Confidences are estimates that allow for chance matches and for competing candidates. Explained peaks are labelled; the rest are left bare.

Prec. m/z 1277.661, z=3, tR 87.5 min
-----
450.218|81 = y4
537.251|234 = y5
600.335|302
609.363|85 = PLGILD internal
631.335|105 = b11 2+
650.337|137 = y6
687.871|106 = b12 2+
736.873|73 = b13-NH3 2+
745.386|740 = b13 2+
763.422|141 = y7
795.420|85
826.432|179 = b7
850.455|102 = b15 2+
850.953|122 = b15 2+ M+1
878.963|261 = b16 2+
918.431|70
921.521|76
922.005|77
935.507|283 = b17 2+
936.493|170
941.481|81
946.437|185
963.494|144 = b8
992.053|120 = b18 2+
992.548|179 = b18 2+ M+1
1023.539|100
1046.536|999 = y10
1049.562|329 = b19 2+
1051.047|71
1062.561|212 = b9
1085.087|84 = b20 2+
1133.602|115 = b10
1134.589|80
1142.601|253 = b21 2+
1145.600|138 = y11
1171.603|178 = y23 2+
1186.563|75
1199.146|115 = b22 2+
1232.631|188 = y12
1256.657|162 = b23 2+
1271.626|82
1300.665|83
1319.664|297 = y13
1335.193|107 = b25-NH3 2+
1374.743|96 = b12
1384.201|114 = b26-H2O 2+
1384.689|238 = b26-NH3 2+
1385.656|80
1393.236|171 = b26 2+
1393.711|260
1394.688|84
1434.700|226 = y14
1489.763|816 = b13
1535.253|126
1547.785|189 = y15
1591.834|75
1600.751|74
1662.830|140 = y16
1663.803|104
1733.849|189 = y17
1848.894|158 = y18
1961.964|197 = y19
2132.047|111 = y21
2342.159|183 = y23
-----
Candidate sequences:
#1 AYQIRGHHVAQLDPLGILDADLDSSVPADIISSTDK, confident, 99%
PTMs: none | Monoisotopic mass: 3829.9486 Da | Intensity explained: 80% | Bonds covered: 23 of 35 | Protein: 2-oxoglutarate dehydrogenase complex component E1 (Ogdh, Q60597) | Protein's organism: Mus musculus | Order taken from the database: A1-H7, P14-L15, P27-D29, S33-K36

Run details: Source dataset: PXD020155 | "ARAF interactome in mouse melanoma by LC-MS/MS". Sample origin: Mus musculus. Experimental condition: strain: NRAS-mutated mouse melanoma cells; material: cultured melanoma cells; medium: HAM F-12 with 10% fetal bovine serum; extract: anti-ARAF immunoprecipitation, on-bead tryptic digest. Digested with trypsin. Instrument: Q Exactive HF-X (fragmentation by HCD).